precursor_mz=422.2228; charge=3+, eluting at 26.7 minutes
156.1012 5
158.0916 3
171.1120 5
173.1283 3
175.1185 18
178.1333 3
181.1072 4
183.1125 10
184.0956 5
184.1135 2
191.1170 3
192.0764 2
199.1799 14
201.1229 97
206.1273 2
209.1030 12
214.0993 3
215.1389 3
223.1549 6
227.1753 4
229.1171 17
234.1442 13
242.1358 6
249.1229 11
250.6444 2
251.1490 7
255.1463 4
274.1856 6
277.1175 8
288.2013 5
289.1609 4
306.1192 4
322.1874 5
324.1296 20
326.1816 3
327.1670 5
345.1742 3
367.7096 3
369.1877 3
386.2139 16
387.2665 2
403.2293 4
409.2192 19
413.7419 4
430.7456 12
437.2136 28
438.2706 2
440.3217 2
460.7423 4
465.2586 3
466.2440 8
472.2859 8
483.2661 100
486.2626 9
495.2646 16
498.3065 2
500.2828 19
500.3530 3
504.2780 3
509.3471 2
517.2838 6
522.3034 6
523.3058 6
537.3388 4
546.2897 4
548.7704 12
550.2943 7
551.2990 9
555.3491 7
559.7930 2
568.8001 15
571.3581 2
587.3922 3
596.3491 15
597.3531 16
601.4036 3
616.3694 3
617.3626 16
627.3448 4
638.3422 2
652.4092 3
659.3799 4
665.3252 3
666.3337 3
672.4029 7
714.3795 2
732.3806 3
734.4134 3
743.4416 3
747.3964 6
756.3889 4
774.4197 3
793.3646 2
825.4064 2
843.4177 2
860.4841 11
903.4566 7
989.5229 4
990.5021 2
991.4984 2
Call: GAFELIRDESK
Confidence in the match: 0.90
Molecular formula: C55H89N15O19
Mass error: +0.5 ppm
Cleavages seen: 5 of 10
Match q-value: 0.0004
Order not shown by the fragments: G1-A2, I6-E9, S10-K11
Peak labels: 495.2646 y(8) 2+; 568.8001 y(9) 2+; 234.1442 y(2); 430.7456 y(7) 2+; 860.4841 y(7); 486.2626 y(8)-H2O 2+; 747.3964 y(6); 989.5229 y(8); 345.1742 y(3)-H2O; 559.7930 y(9)-H2O 2+
Likely also present: DLLDAHIPPGGR (3+), giving 175.1185 y(1); 229.1171 b(2); 289.1609 y(3); 386.2139 y(4); 483.2661 y(5); 596.3491 y(6); 665.3252 b(6)

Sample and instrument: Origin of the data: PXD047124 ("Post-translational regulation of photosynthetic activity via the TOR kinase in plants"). Species sampled: Nicotiana benthamiana. Sample details: material: leaf; treatment: biotin labelling; time: 2 h; extract: streptavidin enrichment of biotinylated proteins. Enzymatic digestion was performed using trypsin. MS/MS on Q Exactive, fragmentation by HCD.